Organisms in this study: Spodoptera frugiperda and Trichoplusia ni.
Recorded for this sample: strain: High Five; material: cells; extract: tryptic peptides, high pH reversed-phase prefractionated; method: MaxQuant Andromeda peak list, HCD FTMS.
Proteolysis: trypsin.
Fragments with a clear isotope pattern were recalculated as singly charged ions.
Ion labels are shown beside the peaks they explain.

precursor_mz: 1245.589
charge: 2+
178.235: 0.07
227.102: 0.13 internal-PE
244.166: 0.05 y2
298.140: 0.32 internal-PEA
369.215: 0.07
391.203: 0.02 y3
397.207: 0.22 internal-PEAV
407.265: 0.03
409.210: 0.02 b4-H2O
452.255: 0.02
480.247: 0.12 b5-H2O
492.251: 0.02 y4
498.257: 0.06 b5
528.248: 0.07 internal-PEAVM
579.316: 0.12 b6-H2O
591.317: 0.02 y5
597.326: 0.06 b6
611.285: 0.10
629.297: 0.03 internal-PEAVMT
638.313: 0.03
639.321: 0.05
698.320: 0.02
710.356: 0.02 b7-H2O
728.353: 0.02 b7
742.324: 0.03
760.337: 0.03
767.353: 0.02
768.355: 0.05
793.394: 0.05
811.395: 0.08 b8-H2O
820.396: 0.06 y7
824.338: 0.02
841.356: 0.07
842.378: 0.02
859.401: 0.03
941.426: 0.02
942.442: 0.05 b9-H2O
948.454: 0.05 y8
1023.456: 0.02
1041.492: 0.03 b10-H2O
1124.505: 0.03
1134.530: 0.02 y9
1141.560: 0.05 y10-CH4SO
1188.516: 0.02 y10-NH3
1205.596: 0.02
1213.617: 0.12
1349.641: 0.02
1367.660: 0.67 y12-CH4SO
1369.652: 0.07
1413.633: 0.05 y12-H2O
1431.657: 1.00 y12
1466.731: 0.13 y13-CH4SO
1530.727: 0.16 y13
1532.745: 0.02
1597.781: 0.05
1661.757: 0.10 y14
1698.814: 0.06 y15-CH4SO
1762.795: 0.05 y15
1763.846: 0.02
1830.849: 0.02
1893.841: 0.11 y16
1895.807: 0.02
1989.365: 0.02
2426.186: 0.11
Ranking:
  SLPEAVMTMVPEAWQNDVTM(+15.99)PK, 99%
Chemical formula: C108H172N26O35S3 | Intensity explained: 76% | Bonds covered: 13 of 21 | Observed mass: 2489.163 Da